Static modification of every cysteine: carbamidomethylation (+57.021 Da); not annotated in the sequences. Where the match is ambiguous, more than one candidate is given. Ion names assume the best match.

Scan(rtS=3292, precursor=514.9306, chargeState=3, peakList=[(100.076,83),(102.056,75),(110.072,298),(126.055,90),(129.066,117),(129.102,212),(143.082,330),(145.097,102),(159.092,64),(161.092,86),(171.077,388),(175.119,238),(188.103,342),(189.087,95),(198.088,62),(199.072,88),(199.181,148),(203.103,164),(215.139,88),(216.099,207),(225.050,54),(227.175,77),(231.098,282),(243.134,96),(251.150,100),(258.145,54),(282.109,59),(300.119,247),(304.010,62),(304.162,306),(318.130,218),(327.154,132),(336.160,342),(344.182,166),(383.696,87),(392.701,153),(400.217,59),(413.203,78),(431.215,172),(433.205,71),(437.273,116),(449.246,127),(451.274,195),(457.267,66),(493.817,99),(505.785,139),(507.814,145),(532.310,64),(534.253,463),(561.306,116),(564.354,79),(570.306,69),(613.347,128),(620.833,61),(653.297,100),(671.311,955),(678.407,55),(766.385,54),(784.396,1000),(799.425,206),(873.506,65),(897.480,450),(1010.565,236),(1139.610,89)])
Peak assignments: 175.119 [y1 +R]; 304.162 [y2 +E]; 433.205 [y3 +E]; 534.253 [y4 +T]; 671.311 [y5 +H]; 336.160 [y5^2]; 784.396 [y6 +I]; 392.701 [y6^2]; 897.480 [y7 +I]; 449.246 [y7^2]; 1010.565 [y8 +L]; 505.785 [y8^2]; 1139.610 [y9 +E]; 570.306 [y9^2]; 620.833 [y10^2 +T]; 216.099 [b2 +NT]; 653.297 [y5-18]; 327.154 [y5-18^2]; 766.385 [y6-18]; 383.696 [y6-18^2]; 561.306 [y9-18^2]; 198.088 [b2-18]; 199.072 [b2-17]; 188.103 [a2]; 161.092 [int TS-28]; 171.077 [int TS-18]; 189.087 [int TS]; 199.181 [int LI-28]; 203.103 [int TE-28]; 215.139 [int EL-28]; 227.175 [int LI]; 231.098 [int TE]; 243.134 [int EL]; 251.150 [int IH]; 300.119 [int STE-18]; 318.130 [int STE]; 344.182 [int TEL]; 431.215 [int STEL]; 457.267 [int TELI]; 102.056 [imm(E)]; 110.072 [imm(H)]
Peptide: NTSTELIIHTEER, very high, 99%
PTMs: none | Chemical formula: C64H107N19O25 | Monoisotopic mass: 1541.7686 Da | Share of listed intensity explained: 77% | Bond coverage: 11 of 12 | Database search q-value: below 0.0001 | Order not shown by the fragments: N1-T2

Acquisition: The sample analysed here came from Helicobacter cinaedi CCUG 18818 = ATCC BAA-847. The sample: strain: ATCC BAA-847. The peptides result from digestion with trypsin. Data were collected on Q Exactive HF.